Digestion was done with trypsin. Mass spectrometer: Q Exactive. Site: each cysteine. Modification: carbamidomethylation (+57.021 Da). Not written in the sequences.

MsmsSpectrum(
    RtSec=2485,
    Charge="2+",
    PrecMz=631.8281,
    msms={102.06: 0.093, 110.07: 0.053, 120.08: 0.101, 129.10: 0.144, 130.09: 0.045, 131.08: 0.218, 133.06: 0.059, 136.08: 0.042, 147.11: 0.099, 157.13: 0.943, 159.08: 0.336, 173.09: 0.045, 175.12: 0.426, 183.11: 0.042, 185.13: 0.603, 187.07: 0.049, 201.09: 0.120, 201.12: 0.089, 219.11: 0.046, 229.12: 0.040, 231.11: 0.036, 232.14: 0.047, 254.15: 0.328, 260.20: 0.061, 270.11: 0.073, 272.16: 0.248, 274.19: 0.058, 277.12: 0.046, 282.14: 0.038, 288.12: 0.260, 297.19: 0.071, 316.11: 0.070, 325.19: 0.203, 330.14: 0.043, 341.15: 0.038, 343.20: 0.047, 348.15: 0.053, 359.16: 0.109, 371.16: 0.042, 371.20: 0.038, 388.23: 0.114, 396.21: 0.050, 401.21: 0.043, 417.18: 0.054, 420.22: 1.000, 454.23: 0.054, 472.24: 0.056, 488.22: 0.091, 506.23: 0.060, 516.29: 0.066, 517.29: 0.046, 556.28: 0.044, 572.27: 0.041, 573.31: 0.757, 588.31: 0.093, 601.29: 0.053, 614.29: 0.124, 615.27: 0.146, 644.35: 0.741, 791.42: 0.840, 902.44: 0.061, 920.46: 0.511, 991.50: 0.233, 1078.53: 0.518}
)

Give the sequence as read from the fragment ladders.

Taking the precursor at m/z 631.8281 with its charge of 2+, we get a neutral mass of 1261.642 Da.

y ladder, read from the C-terminal end, beginning with water plus a proton (19.018):
y1 175.12: +156.10 = R
y2 274.19: +99.07 = V
y3 388.23: +114.04 = N
y4 516.29: +128.06 = Q
y5 573.31: +57.02 = G
y6 644.35: +71.04 = A
y7 791.42: +147.07 = F
y8 920.46: +129.04 = E
y9 991.50: +71.04 = A
y10 1078.53: +87.03 = S
Interval from the last y ion to the full peptide (MH+): 184.12 = possibly A + L/I

From the N-terminus, the b series, with one proton (1.007) as its origin:
b2 185.13: +184.12 = possibly A + L/I
b3 272.16: +87.03 = S
b4 343.20: +71.04 = A
b5 472.24: +129.04 = E

Reading, N- to C-terminus: (184.12 Da)SAEFAGQNVR (unresolved stretches are given as masses).

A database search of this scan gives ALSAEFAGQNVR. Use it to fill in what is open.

Gap 184.12 -> AL (184.121)
Total: 1261.641 Da calculated, 1261.642 Da from the precursor.

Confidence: 99%
Peaks accounted for: y1+ at 175.12, y2+ at 274.19, y3+ at 388.23, y4+ at 516.29, y5+ at 573.31, y6+ at 644.35, y7+ at 791.42, y7++ at 396.21, y8+ at 920.46, y9+ at 991.50, y10+ at 1078.53, b2+ at 185.13, b3+ at 272.16, b4+ at 343.20, b5+ at 472.24, y3-NH3+ at 371.20, y5-NH3+ at 556.28, y8-H2O+ at 902.44, b3-H2O+ at 254.15, b4-H2O+ at 325.19, b5-H2O+ at 454.23, b6-H2O+ at 601.29, a2+ at 157.13, SA-CO internal at 131.08, SA internal at 159.08, AE-CO internal at 173.09, LS-H2O internal at 183.11, AE internal at 201.09, LS internal at 201.12, FA internal at 219.11, SAE-H2O internal at 270.11, EF internal at 277.12, SAE internal at 288.12, AEF-H2O internal at 330.14, AEF internal at 348.15, LSAE internal at 401.21, Imm-E at 102.06, Imm-F at 120.08